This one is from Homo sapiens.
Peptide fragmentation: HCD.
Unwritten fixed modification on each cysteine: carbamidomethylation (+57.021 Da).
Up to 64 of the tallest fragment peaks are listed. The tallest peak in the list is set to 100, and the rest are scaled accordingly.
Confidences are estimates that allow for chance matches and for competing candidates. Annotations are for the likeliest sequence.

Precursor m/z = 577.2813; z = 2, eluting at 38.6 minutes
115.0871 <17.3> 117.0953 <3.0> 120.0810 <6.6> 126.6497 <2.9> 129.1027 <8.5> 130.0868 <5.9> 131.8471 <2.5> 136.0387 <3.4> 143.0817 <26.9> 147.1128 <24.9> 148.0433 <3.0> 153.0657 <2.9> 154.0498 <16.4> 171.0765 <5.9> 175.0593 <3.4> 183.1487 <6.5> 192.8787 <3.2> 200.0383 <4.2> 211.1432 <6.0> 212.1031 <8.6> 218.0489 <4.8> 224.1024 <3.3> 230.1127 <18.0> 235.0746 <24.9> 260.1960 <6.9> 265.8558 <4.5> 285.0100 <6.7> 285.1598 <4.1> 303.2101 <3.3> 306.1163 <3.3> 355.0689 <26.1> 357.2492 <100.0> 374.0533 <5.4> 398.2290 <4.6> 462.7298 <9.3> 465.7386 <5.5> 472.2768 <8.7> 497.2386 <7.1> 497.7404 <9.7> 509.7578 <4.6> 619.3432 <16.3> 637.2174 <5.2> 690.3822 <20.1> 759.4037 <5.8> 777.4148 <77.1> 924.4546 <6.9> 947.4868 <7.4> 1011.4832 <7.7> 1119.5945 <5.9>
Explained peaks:
y(1) +K	147.1128
y(2) +L	260.1960
y(3) +P	357.2492
y(4) +D	472.2768
y(5) +F	619.3432
y(6) +A	690.3822
y(7) +S	777.4148
y(8) +M[Oxidation]	924.4546
y(8)^2+	462.7298
y(9) +S	1011.4832
b(2) +AA	143.0817
b(3) +S	230.1127
y(1)-H2O	129.1027
y(1)-NH3	130.0868
y(7)-H2O	759.4037
y(9)-CH4SO	947.4868
y(9)-H2O^2+	497.2386
b(3)-H2O	212.1031
a(2)	115.0871
internal-PL-CO	183.1487
internal-PL	211.1432
internal-SM[Oxidation]	235.0746
imm F	120.0810
Peptide: AASM[Oxidation]SAFDPLK
Match probability: 0.99
Elemental formula: C50H80N12O17S | Share of listed intensity explained: 74% | Source protein: Protein TFG (TFG, Q92734) | Location: 162-172 | Neutral mass: 1152.548 Da | Order not fixed by the main ion series: none